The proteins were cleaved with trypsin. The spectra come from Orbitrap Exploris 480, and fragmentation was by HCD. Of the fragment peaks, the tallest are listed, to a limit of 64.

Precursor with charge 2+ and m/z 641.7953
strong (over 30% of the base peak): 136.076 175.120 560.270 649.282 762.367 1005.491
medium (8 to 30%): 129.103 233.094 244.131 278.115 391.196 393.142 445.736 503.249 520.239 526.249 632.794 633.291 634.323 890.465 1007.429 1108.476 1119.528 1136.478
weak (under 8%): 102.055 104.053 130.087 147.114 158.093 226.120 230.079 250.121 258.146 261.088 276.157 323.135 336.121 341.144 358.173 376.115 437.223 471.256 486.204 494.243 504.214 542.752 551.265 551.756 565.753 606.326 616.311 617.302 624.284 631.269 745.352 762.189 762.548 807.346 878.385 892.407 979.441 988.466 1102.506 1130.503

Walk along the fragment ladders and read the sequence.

The precursor ion (m/z 641.7953, charge 2+) has a neutral mass of 1281.576 Da.

y ladder as read from the C-terminus, with water plus a proton (19.018) as the base:
y1 175.120: +156.102 = R
y3 391.196: +216.076 = a gap consistent with C + L/I, or D + T, or E + S
y4 520.239: +129.043 = E
y5 649.282: +129.043 = E
y6 762.367: +113.085 = L/I
y7 890.465: +128.098 = K
y8 1005.491: +115.026 = D
y9 1119.528: +114.037 = N
Last y -> MH+ (whole peptide): 163.06 = Y

b ladder from the N-terminus, baseline proton = 1.007:
b2 278.115: +277.108 = a gap consistent with N + Y
b3 393.142: +115.027 = D
b5 634.323: +241.181 = a gap consistent with K + L/I
b7 892.407: +258.084 = a mass that would fit E + E
b9 1108.476: +216.069 = a gap consistent with D + T, or E + S
Last b ion to MH+ minus water: 156.10 = R

The steps fix YNDKLEE[gap 216.069]R, where a mass stands for residues that they leave open. Each L may be isoleucine.

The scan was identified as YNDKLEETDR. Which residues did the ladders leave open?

216.069 = TD (calculated 216.075)
Whole peptide: calculated 1281.584 Da, measured 1281.576.

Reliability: 90%
Annotation: 175.12 y1 +R, 391.20 y3 +TD, 520.24 y4 +E, 649.28 y5 +E, 762.37 y6 +L, 890.47 y7 +K, 445.74 y7^2+, 1005.49 y8 +D, 503.25 y8^2+, 1119.53 y9 +N, 560.27 y9^2+, 278.12 b2 +YN, 393.14 b3 +D, 634.32 b5 +KL, 892.41 b7 +EE, 1108.48 b9 +TD, 158.09 y1-NH3, 631.27 y5-H2O, 437.22 y7-NH3^2+, 988.47 y8-NH3, 494.24 y8-H2O^2+, 1102.51 y9-NH3, 551.27 y9-H2O^2+, 551.76 y9-NH3^2+, 261.09 b2-NH3, 376.12 b3-NH3, 504.21 b4-NH3, 616.31 b5-H2O, 617.30 b5-NH3, 745.35 b6-H2O, 250.12 a2, 606.33 a5, 632.79 precursor-H2O^2+, 633.29 precursor-NH3^2+, 230.08 ND internal, 244.13 DK internal, 358.17 NDK internal, 471.26 NDKL internal, 102.06 E immonium, 136.08 Y immonium